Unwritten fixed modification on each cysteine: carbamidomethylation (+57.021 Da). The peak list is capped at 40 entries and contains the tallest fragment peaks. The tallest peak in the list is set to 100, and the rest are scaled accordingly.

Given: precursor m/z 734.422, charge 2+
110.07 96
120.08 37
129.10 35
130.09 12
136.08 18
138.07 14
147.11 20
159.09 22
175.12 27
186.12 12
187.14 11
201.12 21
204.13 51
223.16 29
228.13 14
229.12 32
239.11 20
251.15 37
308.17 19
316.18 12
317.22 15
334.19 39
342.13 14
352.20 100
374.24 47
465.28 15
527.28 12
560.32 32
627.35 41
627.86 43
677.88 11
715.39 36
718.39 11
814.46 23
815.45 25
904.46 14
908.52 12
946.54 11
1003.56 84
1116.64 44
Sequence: ITHLGSSVLWGLGK
Confidence in the match: near certain, 99%
Calculated monoisotopic mass: 1466.8245 Da | Protein: Polyketide synthase (MXAN_4292, Q1D4F6) | Location: 1374-1387 | Protein's organism: Myxococcus xanthus | Precursor neutral mass: 1466.829 Da | Order taken from the database: S6-L9
Identified fragments: immonium H (110.07), y1-H2O (129.10), y1-NH3 (130.09), y1 (147.11), immonium W (159.09), y2-H2O (186.12), a2 (187.14), y2 (204.13), int HL-CO (223.16), int GLG (228.13), int TH (239.11), int HL (251.15), int HLG (308.17), y3 (317.22), b3-H2O (334.19), b3 (352.20), y4 (374.24), b4 (465.28), y5 (560.32), y12²⁺ (627.35), y12²⁺ M+1 (627.86), y13²⁺ (677.88), b9 (908.52), y9 (946.54), y10 (1003.56), y11 (1116.64)

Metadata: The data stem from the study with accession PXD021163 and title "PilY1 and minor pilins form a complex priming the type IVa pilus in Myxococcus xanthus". Derived from Myxococcus xanthus DK 1622. The sample: strain: DK1622 derivative. Proteolysis was carried out with trypsin. Note that the instrument was Q Exactive.